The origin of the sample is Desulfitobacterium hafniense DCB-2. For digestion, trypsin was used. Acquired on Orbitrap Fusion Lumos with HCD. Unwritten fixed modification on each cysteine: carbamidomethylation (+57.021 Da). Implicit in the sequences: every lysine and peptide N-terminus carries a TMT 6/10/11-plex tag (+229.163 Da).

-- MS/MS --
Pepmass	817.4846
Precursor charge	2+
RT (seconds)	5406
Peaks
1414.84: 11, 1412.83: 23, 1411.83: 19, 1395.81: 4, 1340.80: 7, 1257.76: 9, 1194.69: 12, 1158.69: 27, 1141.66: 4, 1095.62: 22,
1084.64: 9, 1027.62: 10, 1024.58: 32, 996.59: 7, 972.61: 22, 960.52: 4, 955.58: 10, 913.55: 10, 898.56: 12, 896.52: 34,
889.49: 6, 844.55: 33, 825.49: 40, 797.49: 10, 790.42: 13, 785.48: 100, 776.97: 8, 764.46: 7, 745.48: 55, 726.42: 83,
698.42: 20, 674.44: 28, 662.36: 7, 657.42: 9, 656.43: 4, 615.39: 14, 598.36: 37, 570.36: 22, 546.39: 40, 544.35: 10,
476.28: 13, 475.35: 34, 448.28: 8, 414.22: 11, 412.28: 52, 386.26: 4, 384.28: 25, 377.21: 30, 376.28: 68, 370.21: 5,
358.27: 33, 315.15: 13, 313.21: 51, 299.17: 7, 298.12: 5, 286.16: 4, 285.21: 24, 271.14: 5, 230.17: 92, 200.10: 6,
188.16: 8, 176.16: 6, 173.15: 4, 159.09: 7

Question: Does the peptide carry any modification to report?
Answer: Yes. Modification(s): oxidation on M1.

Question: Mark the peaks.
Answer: 376.28: y1 +K | 475.35: y2 +V | 546.39: y3 +A | 674.44: y4 +Q | 745.48: y5 +A | 844.55: y6 +V | 972.61: y7 +Q | 1158.69: y8 +W | 1257.76: y9 +V | 377.21: b1 +M[Oxidation] | 476.28: b2 +V | 662.36: b3 +W | 790.42: b4 +Q | 889.49: b5 +V | 960.52: b6 +A | 358.27: y1-H2O | 656.43: y4-H2O | 657.42: y4-NH3 | 955.58: y7-NH3 | 1141.66: y8-NH3 | 412.28: b2-CH4SO | 598.36: b3-CH4SO | 726.42: b4-CH4SO | 825.49: b5-CH4SO | 896.52: b6-CH4SO | 1024.58: b7-CH4SO | 1095.62: b8-CH4SO | 1194.69: b9-CH4SO | 448.28: a2 | 785.48: precursor-CH4SO 2+ | 271.14: AQA internal | 299.17: QVA internal | 370.21: VAQA internal | 414.22: VWQ internal | 159.09: imm(W) | 230.17: whole tag

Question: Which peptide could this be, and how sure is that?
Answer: M[Oxidation]VWQVAQAVK (0.99)

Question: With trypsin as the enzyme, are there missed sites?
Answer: Missed cleavages: none.

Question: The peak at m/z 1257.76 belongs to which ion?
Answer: m/z 1257.76, ion y9, the last 9 residues (VWQVAQAVK), charge 1+.